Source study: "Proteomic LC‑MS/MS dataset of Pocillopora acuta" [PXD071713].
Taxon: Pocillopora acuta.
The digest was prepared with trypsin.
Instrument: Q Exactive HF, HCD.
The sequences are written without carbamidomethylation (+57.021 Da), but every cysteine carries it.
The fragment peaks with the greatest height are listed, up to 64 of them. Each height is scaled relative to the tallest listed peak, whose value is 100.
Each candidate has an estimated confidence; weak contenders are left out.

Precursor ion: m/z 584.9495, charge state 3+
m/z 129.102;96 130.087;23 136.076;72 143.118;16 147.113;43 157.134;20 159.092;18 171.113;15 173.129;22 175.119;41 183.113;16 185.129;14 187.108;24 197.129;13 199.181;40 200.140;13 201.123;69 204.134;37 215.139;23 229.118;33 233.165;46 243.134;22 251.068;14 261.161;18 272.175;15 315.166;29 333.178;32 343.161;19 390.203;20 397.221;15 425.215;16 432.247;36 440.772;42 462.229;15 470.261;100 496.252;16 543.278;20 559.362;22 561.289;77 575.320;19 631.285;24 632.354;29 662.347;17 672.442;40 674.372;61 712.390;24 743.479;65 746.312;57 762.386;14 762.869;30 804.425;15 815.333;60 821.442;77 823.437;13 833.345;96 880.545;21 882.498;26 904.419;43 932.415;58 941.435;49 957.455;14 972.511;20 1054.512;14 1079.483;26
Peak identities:
129.10: y1-18
833.35: b7
821.44: y7
561.29: y5
674.37: y6
815.33: b7-18
932.42: b8
746.31: b6
147.11: y1
904.42: a8
204.13: y2
432.25: y4
333.18: y3
315.17: y3-18
1079.48: b9
631.29: b5
187.11: y2-17
130.09: y1-17
390.20: FIE internal
543.28: y5-18
Possible identities:
  MREVDDSVFIEVEGK | 90%
Precursor error: -7.6 ppm; Matched intensity: 44%; Cleavages seen: 10 of 14; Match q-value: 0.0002; Measured neutral mass: 1751.827 Da; Order taken from the database: M1-D5